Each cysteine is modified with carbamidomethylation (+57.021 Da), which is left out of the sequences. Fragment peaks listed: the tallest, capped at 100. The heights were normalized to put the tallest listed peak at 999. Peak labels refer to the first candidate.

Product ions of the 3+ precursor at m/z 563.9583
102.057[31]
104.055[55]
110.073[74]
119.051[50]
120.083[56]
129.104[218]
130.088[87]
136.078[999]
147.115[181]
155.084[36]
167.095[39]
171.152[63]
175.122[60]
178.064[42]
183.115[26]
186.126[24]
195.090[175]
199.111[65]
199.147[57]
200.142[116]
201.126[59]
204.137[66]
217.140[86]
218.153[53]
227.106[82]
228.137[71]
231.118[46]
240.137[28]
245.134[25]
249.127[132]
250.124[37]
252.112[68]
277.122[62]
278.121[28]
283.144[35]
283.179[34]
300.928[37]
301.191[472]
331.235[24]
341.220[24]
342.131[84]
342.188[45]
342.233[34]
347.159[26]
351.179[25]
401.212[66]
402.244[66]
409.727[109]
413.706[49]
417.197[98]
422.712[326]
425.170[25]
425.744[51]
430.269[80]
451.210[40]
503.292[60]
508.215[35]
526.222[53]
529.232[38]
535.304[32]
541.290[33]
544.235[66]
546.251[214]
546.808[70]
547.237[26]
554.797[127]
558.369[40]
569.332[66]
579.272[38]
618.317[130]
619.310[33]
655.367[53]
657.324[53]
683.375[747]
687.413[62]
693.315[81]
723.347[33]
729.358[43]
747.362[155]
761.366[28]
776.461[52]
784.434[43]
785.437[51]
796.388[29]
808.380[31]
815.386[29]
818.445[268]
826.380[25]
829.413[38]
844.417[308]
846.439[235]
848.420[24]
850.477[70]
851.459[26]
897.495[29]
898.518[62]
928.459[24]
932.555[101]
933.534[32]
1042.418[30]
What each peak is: 147.115 = y1; 204.137 = y2; 301.191 = y3; 402.244 = y4; 503.292 = y5; 618.317 = y6; 747.362 = y7; 844.417 = y8; 422.712 = y8++; 245.134 = b2; 201.126 = b3++; 569.332 = b5; 683.375 = b6; 342.188 = b6++; 846.439 = b7; 129.104 = y1-H2O; 130.088 = y1-NH3; 186.126 = y2-H2O; 283.179 = y3-H2O; 729.358 = y7-H2O; 413.706 = y8-H2O++; 829.413 = b7-NH3; 217.140 = a2; 818.445 = a7; 155.084 = internal PG; 199.111 = internal TP; 227.106 = internal PE; 283.144 = internal PAN; 544.235 = internal PEDTT; 102.057 = imm E; 104.055 = imm M; 136.078 = imm Y
Ranked matches:
#1 MIRPANYPEDTTPGK - strong, 90%
Mods: none
Elemental formula: C73H116N20O24S
Mass error: +20.0 ppm
Matched intensity: 58%
Cleavages seen: 12 of 14
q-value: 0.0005
Precursor neutral mass: 1688.853 Da

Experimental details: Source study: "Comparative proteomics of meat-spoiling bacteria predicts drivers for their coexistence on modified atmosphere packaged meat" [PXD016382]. The sample: material: bacterial cells; medium: meat simulation medium; time: exponential growth phase. Cleavage enzyme: trypsin. Instrument: Q Exactive HF-X; fragmentation: HCD.